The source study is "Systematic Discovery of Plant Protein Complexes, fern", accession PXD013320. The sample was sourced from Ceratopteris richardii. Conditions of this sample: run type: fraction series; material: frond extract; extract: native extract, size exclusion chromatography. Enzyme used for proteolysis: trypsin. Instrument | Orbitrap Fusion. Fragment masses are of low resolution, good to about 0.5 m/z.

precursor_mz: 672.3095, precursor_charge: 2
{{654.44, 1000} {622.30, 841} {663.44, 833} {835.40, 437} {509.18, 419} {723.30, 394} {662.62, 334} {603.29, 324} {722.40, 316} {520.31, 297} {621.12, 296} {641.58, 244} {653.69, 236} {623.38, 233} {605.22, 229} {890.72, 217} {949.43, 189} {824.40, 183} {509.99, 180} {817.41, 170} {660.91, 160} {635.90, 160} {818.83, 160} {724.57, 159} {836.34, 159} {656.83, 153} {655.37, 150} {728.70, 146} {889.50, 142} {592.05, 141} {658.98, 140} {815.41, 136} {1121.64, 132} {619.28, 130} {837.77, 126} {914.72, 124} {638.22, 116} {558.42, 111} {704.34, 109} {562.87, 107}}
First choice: VDTGFTTINGDGF
P(correct): 99%
Modified residues: none | Chemical formula: C59H86N14O22 | Backbone bonds with an ion: 6 of 12 | Protein match: 23 kDa subunit of oxygen evolving system of photosystem II (KP509_04G078400, A0A8T2UUK2) | Protein's organism: Ceratopteris richardii | Termini: one end was not made by the enzyme
Explained peaks:
ion	m/z
y5	509.18
y5 iso1	509.99
b5	520.31
b6-H2O	603.29
y6-NH3	605.22
b6	621.12
y6	622.30
y6 iso1	623.38
p-H2O^2+	663.44
b7-H2O	704.34
b7	722.40
y7	723.30
b8-H2O	817.41
y8	824.40
b8	835.40
b8 iso1	836.34
b9	949.43
b11	1121.64